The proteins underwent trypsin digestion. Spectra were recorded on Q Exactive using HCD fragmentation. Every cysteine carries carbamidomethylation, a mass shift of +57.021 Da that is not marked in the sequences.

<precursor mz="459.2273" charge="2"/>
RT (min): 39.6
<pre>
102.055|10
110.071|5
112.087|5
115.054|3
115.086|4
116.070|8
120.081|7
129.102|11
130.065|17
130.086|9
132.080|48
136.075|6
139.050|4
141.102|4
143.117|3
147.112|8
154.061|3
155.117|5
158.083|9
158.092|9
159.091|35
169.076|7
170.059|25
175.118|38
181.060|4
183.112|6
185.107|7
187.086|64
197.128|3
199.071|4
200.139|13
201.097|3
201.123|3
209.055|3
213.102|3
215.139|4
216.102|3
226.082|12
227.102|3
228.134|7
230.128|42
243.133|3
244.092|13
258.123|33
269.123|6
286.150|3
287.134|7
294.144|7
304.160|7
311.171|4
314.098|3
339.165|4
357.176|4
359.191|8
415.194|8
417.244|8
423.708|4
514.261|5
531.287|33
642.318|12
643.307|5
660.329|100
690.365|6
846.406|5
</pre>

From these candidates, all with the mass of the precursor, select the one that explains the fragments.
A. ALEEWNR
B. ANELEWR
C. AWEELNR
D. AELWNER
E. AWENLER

E = AWENLER.

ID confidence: almost certain, 99%
Fragment assignments: {"imm E": 102.055, "imm R-NH3": 112.087, "y1-NH3": 158.092, "imm W": 159.091, "y1": 175.118, "internal NL-CO": 200.139, "internal LE-CO": 215.139, "internal EN-H2O": 226.082, "internal NL": 228.134, "a2": 230.128, "internal LE": 243.133, "internal EN": 244.092, "b2": 258.123, "y2-H2O": 286.150, "y2-NH3": 287.134, "y2": 304.160, "internal ENL-H2O": 339.165, "internal ENL": 357.176, "y6-NH3++": 415.194, "y3": 417.244, "y6++": 423.708, "y4-NH3": 514.261, "y4": 531.287, "y5-H2O": 642.318, "y5-NH3": 643.307, "y5": 660.329, "y6": 846.406}